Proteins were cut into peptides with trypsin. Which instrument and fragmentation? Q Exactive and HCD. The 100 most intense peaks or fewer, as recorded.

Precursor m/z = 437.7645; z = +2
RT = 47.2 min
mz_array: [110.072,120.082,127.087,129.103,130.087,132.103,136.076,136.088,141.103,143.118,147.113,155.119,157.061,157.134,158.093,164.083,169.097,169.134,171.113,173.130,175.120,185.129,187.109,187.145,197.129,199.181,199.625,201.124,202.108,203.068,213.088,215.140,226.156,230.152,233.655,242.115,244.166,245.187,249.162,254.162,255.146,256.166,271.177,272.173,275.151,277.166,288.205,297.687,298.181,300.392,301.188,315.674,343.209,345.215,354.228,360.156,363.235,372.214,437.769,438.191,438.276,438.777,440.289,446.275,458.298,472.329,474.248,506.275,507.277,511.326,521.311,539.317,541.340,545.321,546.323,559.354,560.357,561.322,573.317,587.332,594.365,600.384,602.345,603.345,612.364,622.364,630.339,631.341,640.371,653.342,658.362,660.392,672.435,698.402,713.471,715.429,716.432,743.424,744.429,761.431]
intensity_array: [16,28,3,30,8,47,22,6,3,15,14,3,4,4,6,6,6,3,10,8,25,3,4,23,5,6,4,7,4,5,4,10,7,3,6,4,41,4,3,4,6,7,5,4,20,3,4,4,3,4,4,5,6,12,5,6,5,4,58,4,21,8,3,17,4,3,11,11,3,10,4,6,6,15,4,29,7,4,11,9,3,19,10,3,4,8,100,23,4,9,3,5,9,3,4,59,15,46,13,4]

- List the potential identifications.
  RPYGVGLL (0.98)

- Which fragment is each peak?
  132.103	y1
136.076	imm Y
245.187	y2
254.162	b2
315.674	b6 2+
372.214	b7 2+
458.298	y5
474.248	b4
545.321	a5
546.323	a5 iso1
573.317	b5
602.345	a6
603.345	a6 iso1
630.339	b6
631.341	b6 iso1
715.429	a7
716.432	a7 iso1
743.424	b7
744.429	b7 iso1